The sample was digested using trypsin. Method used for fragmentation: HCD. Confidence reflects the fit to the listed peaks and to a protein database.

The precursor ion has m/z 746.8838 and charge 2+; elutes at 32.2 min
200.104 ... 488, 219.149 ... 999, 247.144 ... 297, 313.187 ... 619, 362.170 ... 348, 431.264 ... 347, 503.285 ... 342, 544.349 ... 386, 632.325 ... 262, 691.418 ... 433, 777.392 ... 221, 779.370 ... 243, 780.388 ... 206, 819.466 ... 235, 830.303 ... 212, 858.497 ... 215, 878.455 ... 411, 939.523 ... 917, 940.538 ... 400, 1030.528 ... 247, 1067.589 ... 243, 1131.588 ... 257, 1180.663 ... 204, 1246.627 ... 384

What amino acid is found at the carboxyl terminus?
Lysine, written K.

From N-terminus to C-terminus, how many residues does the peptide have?
Length: 13 residues.

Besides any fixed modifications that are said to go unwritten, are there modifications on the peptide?
No, none to report.

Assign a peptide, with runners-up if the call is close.
VFDTGDIIEIENK (prob. 99%)

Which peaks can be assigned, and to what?
y4 503.285; y5 632.325; y7 858.497; y9 1030.528; y10 1131.588; y11 1246.627; b2 247.144; b3 362.170; a2 219.149

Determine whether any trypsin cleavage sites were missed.
No, none.